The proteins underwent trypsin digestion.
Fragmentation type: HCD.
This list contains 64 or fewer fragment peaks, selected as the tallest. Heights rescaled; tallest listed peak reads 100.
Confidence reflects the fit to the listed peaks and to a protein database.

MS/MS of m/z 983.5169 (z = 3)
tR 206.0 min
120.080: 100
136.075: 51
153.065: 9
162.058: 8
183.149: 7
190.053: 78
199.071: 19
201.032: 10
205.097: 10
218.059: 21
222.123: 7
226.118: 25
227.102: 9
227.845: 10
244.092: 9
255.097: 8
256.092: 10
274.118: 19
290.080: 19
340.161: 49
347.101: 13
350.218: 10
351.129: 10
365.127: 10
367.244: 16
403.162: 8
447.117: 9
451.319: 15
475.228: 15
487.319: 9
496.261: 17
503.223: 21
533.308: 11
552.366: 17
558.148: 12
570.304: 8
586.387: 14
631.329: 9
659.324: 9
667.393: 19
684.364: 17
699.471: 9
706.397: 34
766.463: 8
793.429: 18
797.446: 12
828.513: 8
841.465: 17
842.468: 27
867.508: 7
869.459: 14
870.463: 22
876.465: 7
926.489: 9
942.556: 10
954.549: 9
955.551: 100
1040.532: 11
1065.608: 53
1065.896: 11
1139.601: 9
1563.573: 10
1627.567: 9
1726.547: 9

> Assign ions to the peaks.
1065.608 (y7), 667.393 (y3), 552.366 (y2), 684.364 (b3), 451.319 (y1), 586.387 (b3-H3PO4), 797.446 (b4), 533.308 (y7²⁺), 1040.532 (b6), 942.556 (b6-H3PO4), 1139.601 (b7), 487.319 (b2-H3PO4), 926.489 (b5), 699.471 (b4-H3PO4), 828.513 (b5-H3PO4), 766.463 (y4), 867.508 (y5)

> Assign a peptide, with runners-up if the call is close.
[TMTpro]-S[Phospho]LVLENVTDTAQDIPTTVDTK[TMTpro]
ID confidence: firm, 99%

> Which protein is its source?
Beta/gamma crystallin domain-containing protein 1 (CRYBG1, Q9Y4K1), residues 825 to 845.

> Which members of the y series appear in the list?
y1, y2, y3, y4, y5 and y7.

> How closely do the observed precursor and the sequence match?
Since the calculated m/z is 983.5169, the error works out to 0.0 ppm.

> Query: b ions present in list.
b3, b4, b5, b6 and b7.